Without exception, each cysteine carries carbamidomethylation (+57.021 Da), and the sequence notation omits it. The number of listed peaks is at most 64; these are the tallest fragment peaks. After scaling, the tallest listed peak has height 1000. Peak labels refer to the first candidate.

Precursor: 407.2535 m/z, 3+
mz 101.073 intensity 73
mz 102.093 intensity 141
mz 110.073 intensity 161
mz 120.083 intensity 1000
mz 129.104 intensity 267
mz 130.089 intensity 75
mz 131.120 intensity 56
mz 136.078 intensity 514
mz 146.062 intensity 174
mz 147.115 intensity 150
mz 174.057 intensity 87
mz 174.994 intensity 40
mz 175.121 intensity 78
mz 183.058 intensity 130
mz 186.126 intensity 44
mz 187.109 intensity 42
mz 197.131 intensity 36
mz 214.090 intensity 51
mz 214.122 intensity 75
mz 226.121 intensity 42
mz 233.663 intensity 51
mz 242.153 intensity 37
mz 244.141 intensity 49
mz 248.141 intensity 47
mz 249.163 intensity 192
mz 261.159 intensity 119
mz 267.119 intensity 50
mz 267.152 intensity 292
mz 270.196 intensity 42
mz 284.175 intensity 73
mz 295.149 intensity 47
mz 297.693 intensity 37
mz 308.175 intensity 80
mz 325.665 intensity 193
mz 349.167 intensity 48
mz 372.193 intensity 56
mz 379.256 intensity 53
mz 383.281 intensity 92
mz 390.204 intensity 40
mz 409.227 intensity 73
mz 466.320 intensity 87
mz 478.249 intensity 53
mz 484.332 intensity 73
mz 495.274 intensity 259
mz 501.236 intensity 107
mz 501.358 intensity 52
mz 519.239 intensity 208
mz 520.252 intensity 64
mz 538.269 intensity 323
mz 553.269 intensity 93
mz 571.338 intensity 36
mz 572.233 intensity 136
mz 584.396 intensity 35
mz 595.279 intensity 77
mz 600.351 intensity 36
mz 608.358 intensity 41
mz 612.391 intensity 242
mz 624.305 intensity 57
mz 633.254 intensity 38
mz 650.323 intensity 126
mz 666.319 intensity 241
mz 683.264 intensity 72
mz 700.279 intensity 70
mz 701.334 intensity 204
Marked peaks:
* 147.115 = y1
* 284.175 = y2
* 495.274 = y4
* 248.141 = y4^2+
* 608.358 = y5
* 270.196 = b2
* 383.281 = b3
* 484.332 = b4
* 612.391 = b5
* 129.104 = y1-H2O
* 130.089 = y1-NH3
* 267.152 = y2-NH3
* 478.249 = y4-NH3
* 466.320 = b4-H2O
* 233.663 = b4-H2O^2+
* 297.693 = b5-H2O^2+
* 584.396 = a5
* 101.073 = immonium Q
* 110.073 = immonium H
Leading candidate: RLLTQLPNHK [firm, 99%]
PTMs: none
Formula: C54H94N18O14
Precursor mass error: +15.5 ppm
Share of listed intensity explained: 28%
Cleavages seen: 7 of 9
Protein: DNA polymerase III polC-type (RAK27_10810, A0AAW9K4N2)
Protein positions: 123-132
Precursor neutral mass: 1218.739 Da
Order not shown by the fragments: R1-L2, P7-N8

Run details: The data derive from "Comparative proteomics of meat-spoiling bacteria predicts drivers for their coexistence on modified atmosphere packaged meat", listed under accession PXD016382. Recorded for this sample: material: bacterial cells; medium: meat simulation medium; time: exponential growth phase. The peptides come from proteins digested with trypsin. Fragmentation was carried out by HCD, with Q Exactive HF-X as the instrument.